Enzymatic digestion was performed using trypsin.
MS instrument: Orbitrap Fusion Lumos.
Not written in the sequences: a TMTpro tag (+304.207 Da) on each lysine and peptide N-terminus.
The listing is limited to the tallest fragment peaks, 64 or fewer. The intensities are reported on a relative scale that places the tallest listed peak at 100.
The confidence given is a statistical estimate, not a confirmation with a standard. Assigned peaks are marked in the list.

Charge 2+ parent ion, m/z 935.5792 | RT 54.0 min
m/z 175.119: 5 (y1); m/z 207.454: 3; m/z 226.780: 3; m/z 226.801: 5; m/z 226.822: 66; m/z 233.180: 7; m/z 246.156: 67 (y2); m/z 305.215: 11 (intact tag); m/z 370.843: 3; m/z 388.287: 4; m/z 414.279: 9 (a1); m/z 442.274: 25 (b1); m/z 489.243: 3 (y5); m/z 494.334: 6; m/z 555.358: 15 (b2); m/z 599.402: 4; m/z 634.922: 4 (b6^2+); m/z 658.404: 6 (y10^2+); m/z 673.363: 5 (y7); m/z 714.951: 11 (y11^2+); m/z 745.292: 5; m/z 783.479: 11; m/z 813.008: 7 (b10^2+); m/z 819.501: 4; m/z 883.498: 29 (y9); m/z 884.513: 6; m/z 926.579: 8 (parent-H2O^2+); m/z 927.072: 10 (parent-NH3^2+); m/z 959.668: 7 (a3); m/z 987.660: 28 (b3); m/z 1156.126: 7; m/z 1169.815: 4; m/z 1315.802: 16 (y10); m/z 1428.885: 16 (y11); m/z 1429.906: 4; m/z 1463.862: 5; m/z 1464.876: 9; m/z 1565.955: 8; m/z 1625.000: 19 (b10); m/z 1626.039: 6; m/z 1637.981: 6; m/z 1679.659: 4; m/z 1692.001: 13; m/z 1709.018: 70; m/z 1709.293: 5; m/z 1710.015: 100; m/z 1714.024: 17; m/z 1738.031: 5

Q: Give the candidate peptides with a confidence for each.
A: HLKPIALAGDAR
Est. probability: 99%

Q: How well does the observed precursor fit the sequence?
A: Expected m/z 935.5795; deviation -0.4 ppm.

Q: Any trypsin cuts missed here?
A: There are none.

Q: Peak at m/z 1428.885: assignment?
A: m/z 1428.885 represents y11, namely the last 11 residues (LKPIALAGDAR), charge 1+.

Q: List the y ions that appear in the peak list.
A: y1, y2, y5, y7, y9, y10 and y11.